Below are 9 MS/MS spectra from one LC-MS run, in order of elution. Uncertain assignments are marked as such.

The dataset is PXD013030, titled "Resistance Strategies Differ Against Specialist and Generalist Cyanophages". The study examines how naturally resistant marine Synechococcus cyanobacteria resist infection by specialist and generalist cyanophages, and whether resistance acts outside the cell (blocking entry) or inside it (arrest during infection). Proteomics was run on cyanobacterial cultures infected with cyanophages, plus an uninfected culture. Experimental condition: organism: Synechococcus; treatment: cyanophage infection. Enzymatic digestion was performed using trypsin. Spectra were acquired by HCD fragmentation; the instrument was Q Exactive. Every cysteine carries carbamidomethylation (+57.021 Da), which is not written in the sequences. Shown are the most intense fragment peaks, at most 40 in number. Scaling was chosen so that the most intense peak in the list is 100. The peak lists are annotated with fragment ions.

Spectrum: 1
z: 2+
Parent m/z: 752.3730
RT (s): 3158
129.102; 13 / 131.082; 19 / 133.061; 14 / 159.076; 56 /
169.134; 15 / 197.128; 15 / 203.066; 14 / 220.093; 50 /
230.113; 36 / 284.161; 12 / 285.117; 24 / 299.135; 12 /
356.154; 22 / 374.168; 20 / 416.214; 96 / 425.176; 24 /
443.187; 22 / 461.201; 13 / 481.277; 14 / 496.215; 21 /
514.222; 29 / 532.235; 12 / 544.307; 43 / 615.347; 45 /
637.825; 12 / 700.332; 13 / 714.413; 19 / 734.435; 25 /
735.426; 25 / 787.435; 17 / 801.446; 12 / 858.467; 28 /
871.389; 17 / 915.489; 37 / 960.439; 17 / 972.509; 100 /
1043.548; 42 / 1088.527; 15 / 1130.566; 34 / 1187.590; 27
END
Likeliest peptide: unassigned

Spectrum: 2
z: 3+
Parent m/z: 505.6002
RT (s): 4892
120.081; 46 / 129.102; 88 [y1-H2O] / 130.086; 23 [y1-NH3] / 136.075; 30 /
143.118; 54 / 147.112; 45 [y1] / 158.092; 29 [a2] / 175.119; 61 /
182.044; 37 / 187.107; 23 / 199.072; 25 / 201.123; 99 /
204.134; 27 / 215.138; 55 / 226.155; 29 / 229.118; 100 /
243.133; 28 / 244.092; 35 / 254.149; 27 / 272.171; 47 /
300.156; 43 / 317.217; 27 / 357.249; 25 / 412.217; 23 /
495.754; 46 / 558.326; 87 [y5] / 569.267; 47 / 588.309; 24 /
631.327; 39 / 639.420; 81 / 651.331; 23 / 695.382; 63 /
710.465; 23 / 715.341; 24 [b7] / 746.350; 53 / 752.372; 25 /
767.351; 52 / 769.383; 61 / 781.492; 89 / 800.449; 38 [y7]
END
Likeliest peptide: NAM(ox)VSPVLEPDAKK
Match probability: 60%
Other candidates: -

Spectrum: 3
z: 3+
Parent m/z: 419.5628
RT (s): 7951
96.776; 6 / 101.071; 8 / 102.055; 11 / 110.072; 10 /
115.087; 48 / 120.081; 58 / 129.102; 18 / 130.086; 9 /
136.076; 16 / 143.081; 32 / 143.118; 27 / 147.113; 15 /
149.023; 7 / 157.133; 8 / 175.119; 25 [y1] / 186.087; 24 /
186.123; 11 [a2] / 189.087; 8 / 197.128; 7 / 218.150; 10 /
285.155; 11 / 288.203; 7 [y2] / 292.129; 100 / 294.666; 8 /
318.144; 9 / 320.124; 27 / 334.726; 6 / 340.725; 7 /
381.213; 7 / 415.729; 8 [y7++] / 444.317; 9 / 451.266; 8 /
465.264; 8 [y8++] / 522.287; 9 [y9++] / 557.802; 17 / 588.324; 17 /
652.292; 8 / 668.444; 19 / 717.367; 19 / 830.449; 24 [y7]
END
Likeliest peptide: NVNVSAPTWLR
Match probability: 75%
Other candidates: -

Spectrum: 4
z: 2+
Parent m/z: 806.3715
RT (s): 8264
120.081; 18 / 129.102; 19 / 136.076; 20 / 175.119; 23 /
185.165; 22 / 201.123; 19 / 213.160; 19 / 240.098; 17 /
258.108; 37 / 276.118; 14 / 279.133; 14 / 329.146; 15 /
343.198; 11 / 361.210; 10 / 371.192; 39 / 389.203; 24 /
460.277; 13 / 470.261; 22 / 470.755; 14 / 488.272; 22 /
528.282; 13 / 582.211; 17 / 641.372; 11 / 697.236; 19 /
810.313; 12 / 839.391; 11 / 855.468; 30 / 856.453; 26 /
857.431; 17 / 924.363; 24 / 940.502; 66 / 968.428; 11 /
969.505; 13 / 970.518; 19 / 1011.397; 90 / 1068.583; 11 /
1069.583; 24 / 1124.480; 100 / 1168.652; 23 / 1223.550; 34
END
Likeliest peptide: none found

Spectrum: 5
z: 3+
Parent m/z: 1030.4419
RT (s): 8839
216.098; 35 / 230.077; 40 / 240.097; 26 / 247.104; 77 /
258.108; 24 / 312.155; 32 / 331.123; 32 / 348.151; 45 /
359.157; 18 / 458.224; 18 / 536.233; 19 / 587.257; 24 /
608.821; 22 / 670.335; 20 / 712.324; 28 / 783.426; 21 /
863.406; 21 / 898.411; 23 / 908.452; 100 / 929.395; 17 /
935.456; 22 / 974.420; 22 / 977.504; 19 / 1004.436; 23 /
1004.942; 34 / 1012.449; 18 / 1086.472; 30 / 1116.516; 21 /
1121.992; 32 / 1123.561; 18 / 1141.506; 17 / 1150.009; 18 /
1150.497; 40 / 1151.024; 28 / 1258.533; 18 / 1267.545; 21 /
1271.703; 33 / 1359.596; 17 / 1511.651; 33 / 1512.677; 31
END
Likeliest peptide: unidentified

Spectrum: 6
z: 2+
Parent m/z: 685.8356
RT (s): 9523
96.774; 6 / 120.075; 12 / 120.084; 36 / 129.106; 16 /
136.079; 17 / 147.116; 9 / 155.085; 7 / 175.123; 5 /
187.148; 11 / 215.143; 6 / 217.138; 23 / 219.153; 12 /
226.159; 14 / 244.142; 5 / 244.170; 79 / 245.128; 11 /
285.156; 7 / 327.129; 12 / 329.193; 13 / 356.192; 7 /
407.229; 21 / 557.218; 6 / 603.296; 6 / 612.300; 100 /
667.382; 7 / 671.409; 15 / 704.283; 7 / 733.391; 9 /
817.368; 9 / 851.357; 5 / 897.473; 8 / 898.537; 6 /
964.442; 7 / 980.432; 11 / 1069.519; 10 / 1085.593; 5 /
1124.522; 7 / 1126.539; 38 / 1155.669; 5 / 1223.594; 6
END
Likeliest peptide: no reliable match

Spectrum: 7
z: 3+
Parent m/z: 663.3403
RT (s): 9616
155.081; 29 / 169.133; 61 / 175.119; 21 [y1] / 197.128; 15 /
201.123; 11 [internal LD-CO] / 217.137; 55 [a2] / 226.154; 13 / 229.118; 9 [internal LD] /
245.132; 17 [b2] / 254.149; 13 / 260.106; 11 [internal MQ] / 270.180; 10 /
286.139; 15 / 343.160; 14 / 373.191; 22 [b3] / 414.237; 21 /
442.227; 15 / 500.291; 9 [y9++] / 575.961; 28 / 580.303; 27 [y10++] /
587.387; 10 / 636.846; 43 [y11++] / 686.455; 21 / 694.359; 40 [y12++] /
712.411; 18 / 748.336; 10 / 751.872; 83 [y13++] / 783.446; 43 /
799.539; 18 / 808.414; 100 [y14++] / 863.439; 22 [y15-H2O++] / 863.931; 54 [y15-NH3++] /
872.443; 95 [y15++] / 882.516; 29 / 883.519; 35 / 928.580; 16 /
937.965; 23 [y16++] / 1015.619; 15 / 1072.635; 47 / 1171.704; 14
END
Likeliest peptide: LMQLDDLCTATLGRPQR
Match probability: 99%
Other candidates: -
Mods: only the fixed ones | Intensity explained: 56% | Backbone bonds with an ion: 9 of 16

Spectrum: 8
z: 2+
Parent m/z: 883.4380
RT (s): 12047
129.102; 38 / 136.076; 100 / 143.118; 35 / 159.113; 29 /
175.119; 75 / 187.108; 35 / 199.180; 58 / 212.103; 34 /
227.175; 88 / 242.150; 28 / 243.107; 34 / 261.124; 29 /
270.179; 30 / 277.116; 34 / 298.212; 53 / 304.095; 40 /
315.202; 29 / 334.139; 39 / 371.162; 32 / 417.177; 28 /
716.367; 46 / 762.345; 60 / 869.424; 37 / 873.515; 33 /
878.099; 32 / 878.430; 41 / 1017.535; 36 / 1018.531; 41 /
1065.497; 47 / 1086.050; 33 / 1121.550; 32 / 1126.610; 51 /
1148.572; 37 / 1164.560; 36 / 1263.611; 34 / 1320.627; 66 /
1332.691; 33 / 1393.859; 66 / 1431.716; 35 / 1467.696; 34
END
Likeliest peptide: not identified

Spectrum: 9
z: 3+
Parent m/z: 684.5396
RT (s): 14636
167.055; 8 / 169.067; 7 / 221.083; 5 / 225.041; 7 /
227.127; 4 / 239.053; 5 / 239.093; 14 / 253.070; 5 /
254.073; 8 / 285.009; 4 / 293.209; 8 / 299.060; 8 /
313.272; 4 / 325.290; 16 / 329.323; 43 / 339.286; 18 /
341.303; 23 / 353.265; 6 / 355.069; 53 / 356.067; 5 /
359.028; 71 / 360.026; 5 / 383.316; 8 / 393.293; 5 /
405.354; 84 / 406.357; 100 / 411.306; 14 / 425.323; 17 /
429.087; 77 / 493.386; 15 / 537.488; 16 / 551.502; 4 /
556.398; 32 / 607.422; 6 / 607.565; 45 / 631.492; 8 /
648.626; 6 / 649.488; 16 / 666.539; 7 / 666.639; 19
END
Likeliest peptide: no confident match